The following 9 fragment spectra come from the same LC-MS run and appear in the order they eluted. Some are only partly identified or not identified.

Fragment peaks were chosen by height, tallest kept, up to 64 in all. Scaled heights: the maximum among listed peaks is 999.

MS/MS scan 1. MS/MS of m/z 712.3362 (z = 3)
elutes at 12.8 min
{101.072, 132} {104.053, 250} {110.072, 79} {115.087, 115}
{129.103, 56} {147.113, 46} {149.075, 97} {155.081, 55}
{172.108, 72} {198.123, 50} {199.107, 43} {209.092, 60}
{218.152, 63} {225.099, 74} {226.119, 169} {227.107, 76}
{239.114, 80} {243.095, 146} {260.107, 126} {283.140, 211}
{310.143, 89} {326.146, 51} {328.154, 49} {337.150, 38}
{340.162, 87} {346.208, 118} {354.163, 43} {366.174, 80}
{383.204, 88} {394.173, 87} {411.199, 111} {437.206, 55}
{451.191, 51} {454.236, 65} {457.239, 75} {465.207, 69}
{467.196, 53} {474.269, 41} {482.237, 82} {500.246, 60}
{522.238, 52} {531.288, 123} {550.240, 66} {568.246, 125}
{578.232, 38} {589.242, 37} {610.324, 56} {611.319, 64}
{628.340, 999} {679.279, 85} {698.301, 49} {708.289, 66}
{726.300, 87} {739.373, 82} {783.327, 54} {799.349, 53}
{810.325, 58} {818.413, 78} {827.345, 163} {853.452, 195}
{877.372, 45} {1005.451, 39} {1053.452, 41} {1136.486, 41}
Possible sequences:
#1 MQNQSHTPETQPQPGQGAAK, confident
Modifications: none
Theoretical neutral mass: 2133.9862 Da
Precursor error: +0.3 ppm
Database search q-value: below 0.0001
Assigned peaks:
m/z 101.072: Imm-Q
m/z 104.053: Imm-M
m/z 110.072: Imm-H
m/z 129.103: y1-H2O
m/z 147.113: y1
m/z 155.081: internal PG
m/z 198.123: internal QP-CO
m/z 199.107: internal TP
m/z 218.152: y2
m/z 225.099: internal SH
m/z 226.119: internal QP
m/z 239.114: internal HT
m/z 260.107: b2
m/z 283.140: internal QPG
m/z 326.146: internal SHT
m/z 340.162: internal PGQG
m/z 346.208: y4
m/z 411.199: internal QPGQ
m/z 457.239: y5-NH3
m/z 465.207: internal HTPE
m/z 474.269: y5
m/z 482.237: internal PGQGAA
m/z 531.288: y6
m/z 589.242: b5
m/z 611.319: y7-NH3
m/z 628.340: y7
m/z 698.301: a6
m/z 708.289: b6-H2O
m/z 726.300: b6
m/z 739.373: y8-NH3
m/z 799.349: a7
m/z 810.325: b7-NH3
m/z 827.345: b7
m/z 853.452: y9
m/z 1053.452: b9
m/z 1136.486: b10-H2O

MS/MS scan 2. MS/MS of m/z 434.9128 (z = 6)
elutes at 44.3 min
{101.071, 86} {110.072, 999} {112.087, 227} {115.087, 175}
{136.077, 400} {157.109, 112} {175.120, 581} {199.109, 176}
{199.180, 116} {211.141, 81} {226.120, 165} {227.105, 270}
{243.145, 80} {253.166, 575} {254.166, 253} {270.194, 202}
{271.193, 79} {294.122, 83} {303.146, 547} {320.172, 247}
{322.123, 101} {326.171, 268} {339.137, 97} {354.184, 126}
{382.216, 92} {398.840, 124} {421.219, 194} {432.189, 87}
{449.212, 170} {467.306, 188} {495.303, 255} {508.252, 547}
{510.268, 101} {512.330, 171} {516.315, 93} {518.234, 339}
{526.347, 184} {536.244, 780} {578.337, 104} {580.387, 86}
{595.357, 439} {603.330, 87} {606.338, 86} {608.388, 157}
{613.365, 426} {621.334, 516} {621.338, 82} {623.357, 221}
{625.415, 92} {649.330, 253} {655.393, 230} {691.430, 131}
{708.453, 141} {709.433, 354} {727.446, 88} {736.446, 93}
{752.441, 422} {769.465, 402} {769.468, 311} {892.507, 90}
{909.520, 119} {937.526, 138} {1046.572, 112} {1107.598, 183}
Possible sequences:
#1 YRESIILRPQQISNHPEVIRR, fairly confident
Modifications: none
Theoretical neutral mass: 2603.4408 Da
Precursor error: -2.9 ppm
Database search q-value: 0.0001
Assigned peaks:
m/z 101.071: Imm-Q
m/z 110.072: Imm-H
m/z 112.087: Imm-R-NH3
m/z 136.077: Imm-Y
m/z 157.109: y1-H2O
m/z 175.120: y1
m/z 199.109: internal PE-CO
m/z 226.120: internal PQ
m/z 227.105: internal PE
m/z 270.194: internal LR
m/z 303.146: b2-NH3
m/z 320.172: b2
m/z 326.171: internal PEV
m/z 382.216: internal RPQ
m/z 421.219: a3
m/z 432.189: b3-NH3
m/z 449.212: b3
m/z 495.303: internal LRPQ
m/z 508.252: a4
m/z 518.234: b4-H2O
m/z 526.347: y4-NH3
m/z 536.244: b4
m/z 595.357: internal PEVIR
m/z 621.334: a5
m/z 649.330: b5
m/z 655.393: y5-NH3
m/z 752.441: y6-NH3
m/z 769.468: y6
m/z 1107.598: y9

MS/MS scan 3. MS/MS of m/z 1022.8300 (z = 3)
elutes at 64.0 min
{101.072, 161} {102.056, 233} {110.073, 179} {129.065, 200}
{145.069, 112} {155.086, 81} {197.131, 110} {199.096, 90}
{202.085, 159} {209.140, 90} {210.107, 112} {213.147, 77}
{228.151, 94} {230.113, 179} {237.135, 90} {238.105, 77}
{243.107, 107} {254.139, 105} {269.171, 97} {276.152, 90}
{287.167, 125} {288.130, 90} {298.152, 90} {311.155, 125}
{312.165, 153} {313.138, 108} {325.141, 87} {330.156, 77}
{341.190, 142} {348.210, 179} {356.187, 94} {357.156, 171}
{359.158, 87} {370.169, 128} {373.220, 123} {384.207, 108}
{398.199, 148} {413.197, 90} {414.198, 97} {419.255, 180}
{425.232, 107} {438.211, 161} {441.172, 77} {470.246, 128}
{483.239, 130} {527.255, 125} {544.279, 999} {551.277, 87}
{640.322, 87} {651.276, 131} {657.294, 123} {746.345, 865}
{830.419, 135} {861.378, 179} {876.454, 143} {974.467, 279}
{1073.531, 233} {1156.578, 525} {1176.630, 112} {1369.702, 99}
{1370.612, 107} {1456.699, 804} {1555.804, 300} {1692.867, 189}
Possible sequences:
#1 GAESGGIVTQEAPIHVSNVM(ox)VIDSDGNPTR, fairly confident
Modifications: oxidation on M20
Theoretical neutral mass: 3065.4724 Da
Precursor error: -1.4 ppm
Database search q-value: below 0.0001
Assigned peaks:
m/z 101.072: a2
m/z 102.056: Imm-E
m/z 110.073: Imm-H
m/z 129.065: b2
m/z 230.113: a3
m/z 330.156: y6^2+
m/z 356.187: y3-NH3
m/z 359.158: internal TQE
m/z 373.220: y3
m/z 438.211: internal HVSN
m/z 441.172: b6-H2O
m/z 527.255: y5-NH3
m/z 544.279: y5
m/z 746.345: y7
m/z 861.378: y8
m/z 974.467: y9
m/z 1073.531: y10
m/z 1456.699: y14-CH4SO

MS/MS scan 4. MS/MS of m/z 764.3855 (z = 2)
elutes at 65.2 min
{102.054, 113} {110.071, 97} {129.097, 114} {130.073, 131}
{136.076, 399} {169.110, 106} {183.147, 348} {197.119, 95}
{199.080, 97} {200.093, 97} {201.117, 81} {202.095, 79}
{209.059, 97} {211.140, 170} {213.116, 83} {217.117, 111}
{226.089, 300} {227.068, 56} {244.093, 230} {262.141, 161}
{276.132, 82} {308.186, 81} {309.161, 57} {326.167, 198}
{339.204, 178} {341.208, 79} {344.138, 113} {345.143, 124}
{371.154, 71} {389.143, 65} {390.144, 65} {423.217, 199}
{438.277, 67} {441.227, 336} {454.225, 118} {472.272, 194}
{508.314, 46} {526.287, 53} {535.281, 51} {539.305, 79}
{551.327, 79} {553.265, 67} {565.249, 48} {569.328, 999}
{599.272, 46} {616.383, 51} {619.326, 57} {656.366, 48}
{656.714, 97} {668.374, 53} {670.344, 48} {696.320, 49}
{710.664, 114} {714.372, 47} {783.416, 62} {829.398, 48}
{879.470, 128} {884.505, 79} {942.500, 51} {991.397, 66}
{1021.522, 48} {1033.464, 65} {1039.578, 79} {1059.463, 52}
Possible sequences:
#1 ENYDPIQVPPLDK, fairly confident
Modifications: none
Theoretical neutral mass: 1526.7617 Da
Precursor error: -3.4 ppm
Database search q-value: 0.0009
Assigned peaks:
m/z 102.054: a1
m/z 136.076: Imm-Y
m/z 227.068: b2-NH3
m/z 244.093: b2
m/z 262.141: y2
m/z 339.204: internal PIQ
m/z 389.143: b3-H2O
m/z 472.272: y4
m/z 551.327: y5-H2O
m/z 569.328: y5

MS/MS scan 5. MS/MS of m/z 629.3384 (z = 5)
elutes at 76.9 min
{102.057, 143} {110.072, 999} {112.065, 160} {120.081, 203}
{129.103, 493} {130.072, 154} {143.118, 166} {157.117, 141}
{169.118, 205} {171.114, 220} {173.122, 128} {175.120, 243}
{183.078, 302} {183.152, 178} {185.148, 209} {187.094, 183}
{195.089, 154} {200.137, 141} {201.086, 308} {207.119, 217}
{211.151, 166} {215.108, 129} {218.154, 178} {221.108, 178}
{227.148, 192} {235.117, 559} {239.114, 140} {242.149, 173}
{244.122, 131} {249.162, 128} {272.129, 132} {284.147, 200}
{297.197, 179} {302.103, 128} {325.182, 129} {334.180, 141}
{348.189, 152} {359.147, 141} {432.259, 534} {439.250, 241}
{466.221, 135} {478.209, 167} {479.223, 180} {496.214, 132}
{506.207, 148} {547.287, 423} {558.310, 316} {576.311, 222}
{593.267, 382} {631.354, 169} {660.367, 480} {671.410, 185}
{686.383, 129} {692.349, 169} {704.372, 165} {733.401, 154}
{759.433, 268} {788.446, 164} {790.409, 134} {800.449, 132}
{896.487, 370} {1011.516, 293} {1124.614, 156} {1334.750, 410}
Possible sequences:
#1 (ac)-SAALPHTAADPVHTTPAKPLLDHVLDSLGR, fairly confident
Modifications: acetylation on the N-terminus
Theoretical neutral mass: 3141.6571 Da
Precursor error: -0.5 ppm
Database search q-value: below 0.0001
Assigned peaks:
m/z 102.057: a1
m/z 110.072: Imm-H
m/z 175.120: y1
m/z 183.078: b2-H2O
m/z 201.086: b2
m/z 272.129: b3
m/z 432.259: y4
m/z 547.287: y5
m/z 593.267: internal PHTAAD
m/z 660.367: y6
m/z 759.433: y7
m/z 896.487: y8
m/z 1011.516: y9
m/z 1124.614: y10
m/z 1334.750: y12

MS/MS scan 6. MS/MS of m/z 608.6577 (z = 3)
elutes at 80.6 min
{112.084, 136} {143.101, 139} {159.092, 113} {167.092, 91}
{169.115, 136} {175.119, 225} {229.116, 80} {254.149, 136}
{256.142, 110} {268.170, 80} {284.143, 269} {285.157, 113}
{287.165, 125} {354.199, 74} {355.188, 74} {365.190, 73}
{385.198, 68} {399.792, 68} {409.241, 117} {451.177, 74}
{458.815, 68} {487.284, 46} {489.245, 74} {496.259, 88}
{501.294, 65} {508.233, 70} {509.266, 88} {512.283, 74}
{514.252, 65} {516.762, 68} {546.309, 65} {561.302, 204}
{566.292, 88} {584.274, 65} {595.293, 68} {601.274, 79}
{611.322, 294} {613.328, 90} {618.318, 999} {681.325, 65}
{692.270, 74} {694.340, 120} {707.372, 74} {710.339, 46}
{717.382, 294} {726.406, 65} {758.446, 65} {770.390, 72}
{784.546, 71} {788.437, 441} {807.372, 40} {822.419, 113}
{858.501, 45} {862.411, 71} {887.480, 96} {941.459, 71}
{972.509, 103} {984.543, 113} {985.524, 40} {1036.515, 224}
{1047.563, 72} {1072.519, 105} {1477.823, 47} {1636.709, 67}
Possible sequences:
#1 AGTPWVLDPVAVGGLSER, fairly confident
Modifications: none
Theoretical neutral mass: 1822.9577 Da
Precursor error: -3.5 ppm
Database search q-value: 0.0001
Assigned peaks:
m/z 159.092: Imm-W
m/z 175.119: y1
m/z 561.302: y5
m/z 618.318: y6
m/z 717.382: y7
m/z 788.437: y8
m/z 822.419: b8-H2O
m/z 887.480: y9
m/z 984.543: y10

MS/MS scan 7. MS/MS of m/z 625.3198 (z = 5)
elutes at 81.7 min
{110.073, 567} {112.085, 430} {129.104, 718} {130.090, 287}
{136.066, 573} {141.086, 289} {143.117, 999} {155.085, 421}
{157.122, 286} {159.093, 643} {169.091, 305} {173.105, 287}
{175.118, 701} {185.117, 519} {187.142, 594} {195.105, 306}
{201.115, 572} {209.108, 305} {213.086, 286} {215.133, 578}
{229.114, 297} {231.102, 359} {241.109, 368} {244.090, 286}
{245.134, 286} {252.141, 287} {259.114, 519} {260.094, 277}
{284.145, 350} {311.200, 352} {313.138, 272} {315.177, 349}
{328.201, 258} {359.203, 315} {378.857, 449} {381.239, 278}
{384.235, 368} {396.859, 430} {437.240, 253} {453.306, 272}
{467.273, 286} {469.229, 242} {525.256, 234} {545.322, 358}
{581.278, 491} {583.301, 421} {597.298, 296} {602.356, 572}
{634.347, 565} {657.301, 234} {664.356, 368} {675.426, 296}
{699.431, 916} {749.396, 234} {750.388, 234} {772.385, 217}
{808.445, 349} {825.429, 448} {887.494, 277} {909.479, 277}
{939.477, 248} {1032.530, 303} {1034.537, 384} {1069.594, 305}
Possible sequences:
#1 AGVTHTGIATIADDSGIAVEELNGMPGVLSAR, tentative
Assigned peaks:
m/z 110.073: Imm-H
m/z 112.085: Imm-R-NH3
m/z 175.118: y1
m/z 284.145: b6^2+
m/z 315.177: y3-H2O
m/z 602.356: y6
m/z 808.445: b9
m/z 887.494: y9
m/z 909.479: b10

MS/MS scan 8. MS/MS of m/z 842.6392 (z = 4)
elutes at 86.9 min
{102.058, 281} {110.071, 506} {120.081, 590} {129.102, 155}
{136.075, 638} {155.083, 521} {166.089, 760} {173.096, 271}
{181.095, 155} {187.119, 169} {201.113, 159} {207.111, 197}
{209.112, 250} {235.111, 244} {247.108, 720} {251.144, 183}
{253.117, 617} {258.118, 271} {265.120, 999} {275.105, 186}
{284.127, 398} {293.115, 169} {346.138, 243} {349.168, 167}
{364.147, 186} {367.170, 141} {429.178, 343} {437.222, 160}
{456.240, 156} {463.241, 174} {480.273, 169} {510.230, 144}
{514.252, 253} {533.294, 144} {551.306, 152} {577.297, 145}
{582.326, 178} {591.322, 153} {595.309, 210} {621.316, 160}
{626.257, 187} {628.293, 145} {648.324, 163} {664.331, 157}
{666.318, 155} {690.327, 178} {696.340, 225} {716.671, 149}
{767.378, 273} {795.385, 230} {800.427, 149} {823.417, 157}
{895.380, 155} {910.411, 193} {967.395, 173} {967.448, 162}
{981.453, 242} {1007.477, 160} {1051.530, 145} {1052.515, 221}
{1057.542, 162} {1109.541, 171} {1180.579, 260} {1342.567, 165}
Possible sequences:
#1 EYATLGDSLHDAAQAYIADIHAGTFPGEAESF, tentative
Assigned peaks:
m/z 110.071: Imm-H
m/z 120.081: Imm-F
m/z 136.075: Imm-Y
m/z 166.089: y1
m/z 235.111: y2-H2O
m/z 253.117: y2
m/z 265.120: a2
m/z 275.105: b2-H2O
m/z 284.127: internal PGE
m/z 293.115: b2
m/z 346.138: b3-H2O
m/z 364.147: b3
m/z 367.170: internal HAGT
m/z 628.293: b12-H2O^2+
m/z 795.385: b23^3+
m/z 910.411: b17^2+

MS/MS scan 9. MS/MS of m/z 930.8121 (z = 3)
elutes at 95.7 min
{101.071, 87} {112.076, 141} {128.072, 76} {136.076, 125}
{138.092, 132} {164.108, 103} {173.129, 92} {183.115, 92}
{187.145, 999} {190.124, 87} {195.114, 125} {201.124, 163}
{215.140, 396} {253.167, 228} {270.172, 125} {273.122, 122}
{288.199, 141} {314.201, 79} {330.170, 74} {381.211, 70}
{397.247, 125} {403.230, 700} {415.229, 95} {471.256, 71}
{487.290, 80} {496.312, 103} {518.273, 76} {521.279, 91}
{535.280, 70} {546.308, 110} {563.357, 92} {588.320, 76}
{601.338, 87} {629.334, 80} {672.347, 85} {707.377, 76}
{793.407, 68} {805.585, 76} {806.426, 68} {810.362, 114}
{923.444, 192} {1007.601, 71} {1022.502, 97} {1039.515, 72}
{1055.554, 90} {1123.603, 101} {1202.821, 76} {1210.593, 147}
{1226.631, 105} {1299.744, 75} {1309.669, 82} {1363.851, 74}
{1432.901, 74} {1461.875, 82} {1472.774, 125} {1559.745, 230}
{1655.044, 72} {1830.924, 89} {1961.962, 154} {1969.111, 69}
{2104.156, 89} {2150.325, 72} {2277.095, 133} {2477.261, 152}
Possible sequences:
#1 TIVTVVTDFGERYVSTVLYEDIRD, fairly confident
Modifications: none
Theoretical neutral mass: 2789.4123 Da
Precursor error: +0.8 ppm
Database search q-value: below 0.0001
Assigned peaks:
m/z 136.076: Imm-Y
m/z 173.129: internal VT-CO
m/z 187.145: a2
m/z 201.124: internal VT
m/z 215.140: b2
m/z 273.122: y2-NH3
m/z 397.247: b4-H2O
m/z 403.230: y3
m/z 496.312: b5-H2O
m/z 810.362: y6
m/z 923.444: y7
m/z 1022.502: y8
m/z 1210.593: y10
m/z 1309.669: y11
m/z 1961.962: y16
m/z 2277.095: y19
m/z 2477.261: y21

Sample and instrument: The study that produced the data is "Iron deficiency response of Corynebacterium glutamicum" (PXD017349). Organism of origin: Corynebacterium glutamicum ATCC 13032. Digestion of the proteins employed trypsin. Instrument used: TripleTOF 6600.